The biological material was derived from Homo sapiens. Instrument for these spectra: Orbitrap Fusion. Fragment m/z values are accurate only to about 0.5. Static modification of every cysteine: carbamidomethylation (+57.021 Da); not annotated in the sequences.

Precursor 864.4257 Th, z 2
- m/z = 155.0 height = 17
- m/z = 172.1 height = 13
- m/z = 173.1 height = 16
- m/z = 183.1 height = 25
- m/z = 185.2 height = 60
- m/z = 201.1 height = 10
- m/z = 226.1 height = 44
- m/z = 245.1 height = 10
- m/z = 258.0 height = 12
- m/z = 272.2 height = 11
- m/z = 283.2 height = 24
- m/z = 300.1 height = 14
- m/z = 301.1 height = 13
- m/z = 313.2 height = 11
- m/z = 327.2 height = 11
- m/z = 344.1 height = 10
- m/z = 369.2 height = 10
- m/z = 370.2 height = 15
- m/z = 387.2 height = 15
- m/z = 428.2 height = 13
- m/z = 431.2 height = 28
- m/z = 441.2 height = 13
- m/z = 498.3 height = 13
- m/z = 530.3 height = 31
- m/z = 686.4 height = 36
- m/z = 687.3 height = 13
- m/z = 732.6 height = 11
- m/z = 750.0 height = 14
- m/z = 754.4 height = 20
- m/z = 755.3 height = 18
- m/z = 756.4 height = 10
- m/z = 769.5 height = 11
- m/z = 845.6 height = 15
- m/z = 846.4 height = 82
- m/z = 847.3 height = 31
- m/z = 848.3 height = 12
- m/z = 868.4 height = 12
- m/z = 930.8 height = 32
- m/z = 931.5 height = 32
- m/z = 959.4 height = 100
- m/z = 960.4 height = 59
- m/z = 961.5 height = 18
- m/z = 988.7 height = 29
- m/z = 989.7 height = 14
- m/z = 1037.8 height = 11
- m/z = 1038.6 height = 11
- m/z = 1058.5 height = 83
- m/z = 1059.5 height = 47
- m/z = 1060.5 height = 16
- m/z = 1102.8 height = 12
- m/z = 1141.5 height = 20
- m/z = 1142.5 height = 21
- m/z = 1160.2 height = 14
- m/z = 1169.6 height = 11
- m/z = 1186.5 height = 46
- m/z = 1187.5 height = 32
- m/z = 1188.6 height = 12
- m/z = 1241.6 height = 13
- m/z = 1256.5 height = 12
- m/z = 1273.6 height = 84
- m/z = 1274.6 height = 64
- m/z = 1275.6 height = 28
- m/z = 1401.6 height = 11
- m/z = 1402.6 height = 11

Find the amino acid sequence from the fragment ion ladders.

Taking the precursor at m/z 864.4257 with its charge of 2+, we get a neutral mass of 1726.837 Da.

y fragments, read from the C-terminus, starting with one water and one proton (19.018):
y(n) 185.2: +166.2 = a gap, not read here
y(n) 300.1: +114.9 = D
y(n) 431.2: +131.1 = M
y(n) 530.3: +99.1 = V
y(n) 686.4: +156.1 = possibly R, or G + V
y(n) 846.4: +160.0 = C(+57.02)
y(n) 959.4: +113.0 = L/I
y(n) 1058.5: +99.1 = V
y(n) 1186.5: +128.0 = K/Q
y(n) 1273.6: +87.1 = S
y(n) 1401.6: +128.0 = K/Q
Last y -> MH+ (whole peptide): 326.2 = maybe Y + Y

b ions: N-terminus first, starting mass one proton (1.007):
b2 173.1: +172.1 = possibly A + T, or D + G
b4 327.2: +154.1 = possibly G + P
b(n) 769.5: +442.3 = a gap, not read here

These steps get as far as [gap 172.1][gap 154.1](K/Q)S(K/Q)VLC[gap 156.1]VMD[gap 166.2], leaving the gaps open. Mass does not tell L from I, so L stands for either.

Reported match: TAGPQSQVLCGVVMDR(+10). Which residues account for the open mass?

172.1 Da is TA, whose residues add up to 172.085.
154.1 Da is GP, whose residues add up to 154.074.
156.1 Da is GV, whose residues add up to 156.090.
166.2 Da is R(+10), whose residues add up to 166.109.
The whole peptide comes to 1726.837 Da, against 1726.837 measured.

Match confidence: 99%
Identified fragments: 155.0 b2-H2O | 173.1 b2 | 185.2 y1 | 283.2 y2-NH3 | 300.1 y2 | 327.2 b4 | 431.2 y3 | 530.3 y4 | 686.4 y6 | 687.3 y6 13C | 750.0 y13(2+) | 769.5 b8 | 846.4 y7 | 847.3 y7 13C | 959.4 y8 | 960.4 y8 13C | 1058.5 y9 | 1059.5 y9 13C | 1169.6 y10-NH3 | 1186.5 y10 | 1187.5 y10 13C | 1273.6 y11 | 1274.6 y11 13C | 1401.6 y12 | 1402.6 y12 13C